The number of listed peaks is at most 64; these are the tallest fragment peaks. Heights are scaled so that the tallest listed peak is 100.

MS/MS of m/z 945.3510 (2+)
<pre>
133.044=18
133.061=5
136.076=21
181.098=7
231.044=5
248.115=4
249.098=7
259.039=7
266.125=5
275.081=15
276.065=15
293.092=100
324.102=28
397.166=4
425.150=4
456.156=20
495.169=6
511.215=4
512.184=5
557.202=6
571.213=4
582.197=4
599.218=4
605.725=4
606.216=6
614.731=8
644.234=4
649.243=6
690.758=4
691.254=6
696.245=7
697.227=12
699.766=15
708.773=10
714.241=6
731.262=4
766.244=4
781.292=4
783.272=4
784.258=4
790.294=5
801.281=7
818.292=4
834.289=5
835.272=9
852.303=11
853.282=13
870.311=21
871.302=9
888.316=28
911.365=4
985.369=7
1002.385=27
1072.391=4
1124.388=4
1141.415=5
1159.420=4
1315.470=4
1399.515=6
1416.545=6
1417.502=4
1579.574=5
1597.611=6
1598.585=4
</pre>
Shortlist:
1. QHMDSDSSPSSSSTYC[Carbamidomethyl]N (99%)
Modifications: carbamidomethylation on C16
Calculated monoisotopic mass: 1888.6840 Da
Mass error: +1.8 ppm
Matched intensity: 79%
Backbone bonds with an ion: 15 of 16
Species: Homo sapiens
Neutral mass: 1888.687 Da
Stretches of unproven order: Q1-H2
Ions assigned: C(cam) immonium = 133.044, y_1 = 133.061, Y immonium = 136.076, b_2-H2O = 248.115, b_2-NH3 = 249.098, b_2 = 266.125, y_2-H2O = 275.081, y_2-NH3 = 276.065, y_2 = 293.092, internal YC[Carbamidomethyl] = 324.102, b_3 = 397.166, internal TYC[Carbamidomethyl] = 425.150, y_3 = 456.156, b_4-NH3 = 495.169, b_4 = 512.184, y_4 = 557.202, b_11-H2O 2+ = 571.213, b_5-NH3 = 582.197, b_5 = 599.218, b_12-H2O 2+ = 614.731, y_5 = 644.234, b_6-H2O = 696.245, b_6-NH3 = 697.227, b_14-H2O 2+ = 708.773, b_6 = 714.241, y_6 = 731.262, b_7-H2O = 783.272, b_7-NH3 = 784.258, b_15-H2O 2+ = 790.294, b_7 = 801.281, y_7 = 818.292, b_8-H2O = 870.311, b_8-NH3 = 871.302, b_8 = 888.316, b_9 = 985.369, y_9 = 1002.385, b_10 = 1072.391, b_11-H2O = 1141.415, b_11 = 1159.420, b_13-H2O = 1315.470, b_14-H2O = 1416.545, b_14-NH3 = 1417.502, b_15-H2O = 1579.574, b_15 = 1597.611

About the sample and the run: This sample is of Homo sapiens origin. Sample details: material: colorectal tissue, microdissected cells (FFPE); clinical group: normal mucosa. Fragmentation: HCD.